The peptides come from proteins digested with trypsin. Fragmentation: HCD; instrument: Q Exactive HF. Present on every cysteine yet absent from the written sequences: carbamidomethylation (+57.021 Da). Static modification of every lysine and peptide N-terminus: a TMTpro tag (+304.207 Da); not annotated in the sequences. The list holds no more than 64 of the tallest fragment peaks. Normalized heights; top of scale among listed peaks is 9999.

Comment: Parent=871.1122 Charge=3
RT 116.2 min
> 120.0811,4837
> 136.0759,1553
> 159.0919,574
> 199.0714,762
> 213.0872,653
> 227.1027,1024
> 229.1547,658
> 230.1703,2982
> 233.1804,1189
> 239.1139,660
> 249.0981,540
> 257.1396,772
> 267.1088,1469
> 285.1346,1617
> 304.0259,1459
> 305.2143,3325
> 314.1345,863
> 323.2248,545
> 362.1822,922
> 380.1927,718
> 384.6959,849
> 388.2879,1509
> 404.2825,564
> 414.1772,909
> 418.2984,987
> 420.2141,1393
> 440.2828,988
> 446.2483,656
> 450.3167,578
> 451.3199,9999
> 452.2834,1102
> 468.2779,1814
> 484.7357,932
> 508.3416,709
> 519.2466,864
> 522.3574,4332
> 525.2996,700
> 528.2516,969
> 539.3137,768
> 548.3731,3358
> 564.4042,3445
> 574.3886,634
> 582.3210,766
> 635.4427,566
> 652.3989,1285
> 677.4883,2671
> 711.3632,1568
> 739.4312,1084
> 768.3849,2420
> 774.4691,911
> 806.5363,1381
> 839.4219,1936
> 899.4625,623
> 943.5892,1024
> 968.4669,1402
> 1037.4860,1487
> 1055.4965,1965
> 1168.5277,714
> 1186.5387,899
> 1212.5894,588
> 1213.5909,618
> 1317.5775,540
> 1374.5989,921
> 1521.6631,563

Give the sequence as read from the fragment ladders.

The precursor ion at m/z 871.1122 carries charge 3+, so its neutral mass is 2610.315 Da.

y-ion ladder, read starting at the C-terminus, from H2O plus a proton (19.018):
y1 451.3199: +432.3021 = K(+304.21)
y2 564.4042: +113.0843 = L/I
y3 677.4883: +113.0841 = L/I
y4 806.5363: +129.0480 = E
y5 943.5892: +137.0529 = H
Final y -> MH+: 1667.73 = residues not identified by this step

b ladder (N-terminus first), start = proton (1.007):
b1 468.2779: +467.2706 = Y with the terminal +304.21
b2 525.2996: +57.0217 = G
b3 582.3210: +57.0214 = G
b4 711.3632: +129.0422 = E
b5 768.3849: +57.0217 = G
b6 839.4219: +71.0370 = A
b7 968.4669: +129.0450 = E
b8 1055.4965: +87.0296 = S
b9 1186.5387: +131.0422 = M
b10 1317.5775: +131.0388 = M
b11 1374.5989: +57.0214 = G
b12 1521.6631: +147.0642 = F

Between the cleavages of b 1521.6631 and y 943.5892, by the precursor mass: 147.08 = F

Result: YGGEGAESMMGFFHELLK, 2610.311 Da (calculated). The ladders do not distinguish L from I.

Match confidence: near certain, 99%
Fragment assignments:
m/z 451.3199: y1
m/z 120.0811: F immonium
m/z 564.4042: y2
m/z 305.2143: intact tag
m/z 677.4883: y3
m/z 768.3849: b5
m/z 1055.4965: b8
m/z 839.4219: b6
m/z 468.2779: b1
m/z 285.1346: int. FH
m/z 711.3632: b4
m/z 136.0759: Y immonium
m/z 1037.4860: b8-H2O
m/z 267.1088: int. HE
m/z 968.4669: b7
m/z 806.5363: y4
m/z 943.5892: y5
m/z 440.2828: a1
m/z 362.1822: int. HEL-H2O
m/z 1374.5989: b11
m/z 414.1772: int. FHE
m/z 1186.5387: b9
m/z 257.1396: int. FH-CO
m/z 582.3210: b3
m/z 380.1927: int. HEL
m/z 1168.5277: b9-H2O
m/z 525.2996: b2
m/z 239.1139: int. HE-CO
m/z 1521.6631: b12
m/z 249.0981: int. HE-H2O
m/z 1317.5775: b10